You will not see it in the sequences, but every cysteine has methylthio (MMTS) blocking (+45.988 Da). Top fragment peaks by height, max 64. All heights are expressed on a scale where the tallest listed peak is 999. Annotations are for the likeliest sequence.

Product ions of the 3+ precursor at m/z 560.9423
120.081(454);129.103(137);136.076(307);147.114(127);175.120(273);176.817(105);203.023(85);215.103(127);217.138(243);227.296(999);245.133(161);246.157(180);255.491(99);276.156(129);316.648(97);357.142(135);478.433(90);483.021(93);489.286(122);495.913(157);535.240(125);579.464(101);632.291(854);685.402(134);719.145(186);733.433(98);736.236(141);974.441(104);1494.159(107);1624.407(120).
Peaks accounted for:
- 147.114: y1
- 276.156: y2
- 535.240: y5
- 632.291: y6
- 316.648: y6++
- 974.441: y9
- 245.133: b2
- 129.103: y1-H2O
- 217.138: a2
- 357.142: internal-PSGD
- 136.076: Imm-Y
Proposed peptides:
1) MLISYVDNLPSGDEK - highly likely, 90%
Modified residues: none | Chemical formula: C73H117N17O26S | Explained intensity: 40% | Bonds covered: 6 of 14 | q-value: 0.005 | Source protein: Hexokinase-1 (HXK1, Q42525) | Protein positions: 80-94 | Observed mass: 1679.805 Da | Stretches of unproven order: M1-L2, I3-V6, D7-L9, S11-D13

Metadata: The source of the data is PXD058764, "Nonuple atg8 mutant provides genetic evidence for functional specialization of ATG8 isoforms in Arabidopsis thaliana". Taxonomy: Arabidopsis thaliana. Experimental condition: strain: Col-0; material: seedlings, 7-day-old; extract: streptavidin pull-down of biotinylated proteins, on-bead trypsin digest. Proteins were subjected to digestion with trypsin. For these measurements the instrument was Orbitrap Exploris 480 and fragmentation was done by HCD.